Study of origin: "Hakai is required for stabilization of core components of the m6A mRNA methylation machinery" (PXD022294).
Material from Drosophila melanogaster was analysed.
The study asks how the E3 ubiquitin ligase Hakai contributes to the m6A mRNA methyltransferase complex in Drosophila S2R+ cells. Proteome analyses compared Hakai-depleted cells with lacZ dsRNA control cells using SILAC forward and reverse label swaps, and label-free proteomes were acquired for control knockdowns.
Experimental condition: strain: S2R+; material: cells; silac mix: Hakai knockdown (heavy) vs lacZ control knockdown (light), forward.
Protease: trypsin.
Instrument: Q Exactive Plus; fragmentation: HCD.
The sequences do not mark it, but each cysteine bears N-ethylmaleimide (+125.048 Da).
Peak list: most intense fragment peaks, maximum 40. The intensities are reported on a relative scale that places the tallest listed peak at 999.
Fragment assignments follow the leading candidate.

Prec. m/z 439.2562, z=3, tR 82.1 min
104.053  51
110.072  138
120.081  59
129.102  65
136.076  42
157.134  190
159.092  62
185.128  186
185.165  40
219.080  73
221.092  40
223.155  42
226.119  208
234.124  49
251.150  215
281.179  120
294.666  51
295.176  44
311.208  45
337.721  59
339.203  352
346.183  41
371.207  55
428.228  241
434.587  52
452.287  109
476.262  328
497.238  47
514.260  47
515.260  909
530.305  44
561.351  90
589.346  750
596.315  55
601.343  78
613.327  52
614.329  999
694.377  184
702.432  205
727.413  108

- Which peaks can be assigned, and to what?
    185.128 y1 +R[Label:13C(6)15N(4)]
  371.207 y2 +W
  428.228 y3 +G
  515.260 y4 +S
  614.329 y5 +V
  727.413 y6 +I
  251.150 b2 +LH
  476.262 b4 +PQ
  589.346 b5 +I
  295.176 b5^2
  702.432 b6 +I
  596.315 y5-H2O
  223.155 a2
  561.351 a5
  226.119 int(PQ)
  339.203 int(PQI)
  452.287 int(PQII)
  110.072 imm(H)
  159.092 imm(W)

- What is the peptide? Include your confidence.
  1. LHPQIIVSGWR[Label:13C(6)15N(4)] | secure

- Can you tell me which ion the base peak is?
  That peak, m/z 614.329, is y5: the last 5 residues (VSGWR), charge 1+.

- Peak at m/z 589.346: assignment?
  The ion at m/z 589.346 is b5, corresponding to the first 5 residues (LHPQI), charge 1+.